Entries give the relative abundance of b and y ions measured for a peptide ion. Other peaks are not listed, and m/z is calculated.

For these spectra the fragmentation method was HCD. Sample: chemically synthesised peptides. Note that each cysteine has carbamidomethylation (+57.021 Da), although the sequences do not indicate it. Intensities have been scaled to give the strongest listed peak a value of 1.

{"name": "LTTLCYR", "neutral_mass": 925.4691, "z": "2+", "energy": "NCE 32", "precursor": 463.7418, "peakList": [[175.119, 0.12, "y1"], [215.139, 0.20, "b2"], [306.152, 0.04, "y4^2"], [338.182, 0.09, "y2"], [498.213, 0.40, "y3"], [611.297, 0.33, "y4"], [712.345, 1.00, "y5"], [813.392, 0.45, "y6"]]}

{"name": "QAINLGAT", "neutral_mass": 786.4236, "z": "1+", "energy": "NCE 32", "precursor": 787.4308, "peakList": [[120.066, 0.02, "y1"], [191.103, 0.05, "y2"], [200.103, 0.64, "b2"], [248.124, 0.04, "y3"], [313.187, 0.86, "b3"], [361.208, 0.15, "y4"], [427.230, 1.00, "b4"], [475.251, 0.11, "y5"], [540.314, 0.22, "b5"], [588.335, 0.06, "y6"], [597.336, 0.11, "b6"], [668.373, 0.12, "b7"]]}

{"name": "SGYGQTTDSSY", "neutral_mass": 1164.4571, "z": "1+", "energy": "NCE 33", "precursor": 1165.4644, "peakList": [[269.113, 0.26, "y2"], [365.146, 0.31, "b4"], [493.204, 1.00, "b5"], [572.220, 0.40, "y5"], [594.252, 0.60, "b6"], [673.268, 0.34, "y6"], [810.326, 0.64, "b8"], [897.358, 0.41, "b9"]]}

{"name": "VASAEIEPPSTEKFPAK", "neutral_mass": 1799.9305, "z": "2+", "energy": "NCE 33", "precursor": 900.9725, "peakList": [[147.113, 0.03, "y1"], [171.113, 0.09, "b2"], [218.150, 0.02, "y2"], [258.145, 0.10, "b3"], [315.203, 0.18, "y3"], [329.182, 0.04, "b4"], [458.225, 0.20, "b5"], [462.271, 0.09, "y4"], [502.774, 0.04, "y9^2"], [551.301, 0.20, "y10^2"], [571.309, 0.05, "b6"], [590.366, 0.08, "y5"], [700.351, 0.02, "b7"], [719.409, 0.03, "y6"], [820.456, 0.02, "y7"], [907.488, 0.05, "y8"], [1004.541, 0.13, "y9"], [1101.594, 1.00, "y10"], [1230.636, 0.17, "y11"], [1343.721, 0.09, "y12"], [1472.763, 0.05, "y13"], [1486.742, 0.01, "b14"]]}

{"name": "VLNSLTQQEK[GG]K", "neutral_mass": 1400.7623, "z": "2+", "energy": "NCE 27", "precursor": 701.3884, "peakList": [[147.113, 0.12, "y1"], [213.160, 0.32, "b2"], [327.203, 0.18, "b3"], [389.251, 0.17, "y2"], [414.235, 0.16, "b4"], [438.233, 0.02, "y6^2"], [494.775, 0.02, "y7^2"], [518.293, 0.12, "y3"], [527.319, 0.07, "b5"], [538.291, 0.08, "y8^2"], [595.312, 0.52, "y9^2"], [628.366, 0.06, "b6"], [646.352, 0.17, "y4"], [651.854, 0.26, "y10^2"], [774.410, 0.25, "y5"], [875.458, 1.00, "y6"], [884.484, 0.03, "b8"], [988.542, 0.29, "y7"], [1013.526, 0.02, "b9"], [1075.574, 0.43, "y8"], [1189.617, 0.61, "y9"], [1255.664, 0.06, "b10"], [1302.701, 0.02, "y10"]]}

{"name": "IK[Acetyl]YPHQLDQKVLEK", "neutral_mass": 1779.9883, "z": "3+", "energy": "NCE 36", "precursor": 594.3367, "peakList": [[147.113, 0.50, "y1"], [224.134, 0.03, "b3^2"], [276.155, 0.41, "y2"], [284.197, 1.00, "b2"], [341.190, 0.03, "b5^2"], [389.239, 0.49, "y3"], [405.219, 0.14, "b6^2"], [447.260, 0.19, "b3"], [488.308, 0.31, "y4"], [550.819, 0.03, "y9^2"], [616.403, 0.13, "y5"], [619.349, 0.97, "y10^2"], [667.875, 0.79, "y11^2"], [681.372, 0.16, "b5"], [696.885, 0.03, "b11^2"], [744.461, 0.23, "y6"], [749.407, 0.22, "y12^2"], [809.430, 0.11, "b6"], [834.459, 0.24, "y13^2"], [859.488, 0.30, "y7"], [972.572, 0.44, "y8"], [1037.542, 0.03, "b8"], [1100.631, 0.30, "y9"], [1165.600, 0.04, "b9"], [1237.690, 0.13, "y10"], [1334.743, 0.14, "y11"]]}